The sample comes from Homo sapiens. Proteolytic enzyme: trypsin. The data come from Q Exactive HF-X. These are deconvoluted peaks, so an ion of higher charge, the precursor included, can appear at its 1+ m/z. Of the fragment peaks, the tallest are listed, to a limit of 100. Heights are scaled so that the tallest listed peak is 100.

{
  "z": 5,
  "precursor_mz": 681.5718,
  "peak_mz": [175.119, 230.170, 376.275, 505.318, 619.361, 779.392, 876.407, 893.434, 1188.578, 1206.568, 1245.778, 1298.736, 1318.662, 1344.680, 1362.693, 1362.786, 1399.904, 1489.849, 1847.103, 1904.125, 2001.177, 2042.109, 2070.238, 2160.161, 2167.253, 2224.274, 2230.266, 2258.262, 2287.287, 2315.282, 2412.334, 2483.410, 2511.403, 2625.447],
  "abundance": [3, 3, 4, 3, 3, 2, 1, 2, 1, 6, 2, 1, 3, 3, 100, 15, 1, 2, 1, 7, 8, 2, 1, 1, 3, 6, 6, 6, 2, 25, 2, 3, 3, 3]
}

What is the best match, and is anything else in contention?
- [+229.1629]-K[+229.1629]K[+229.1629]GEDEDK[+229.1629]GPPC[+57.0215]GPVNC[+57.0215]NEK[+229.1629]: 99%

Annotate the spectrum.
  230.17 cleaved tag
  376.28 y1
  505.32 y2
  619.36 y3
  779.39 y4
  876.41 y5-NH3
  893.43 y5
  1245.78 b5
  1489.85 b7
  1847.10 b8
  1904.13 b9
  2001.18 b10
  2230.27 a12
  2258.26 b12
  2287.29 a13
  2315.28 b13
  2412.33 b14
  2483.41 a15
  2511.40 b15
  2625.45 b16

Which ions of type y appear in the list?
y1, y2, y3, y4 and y5.

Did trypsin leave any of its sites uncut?
The missed-cleavage count is 3, with no cut after K1, K2 and K8.

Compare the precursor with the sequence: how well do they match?
Theory gives m/z 681.5723; the error is then -0.7 ppm.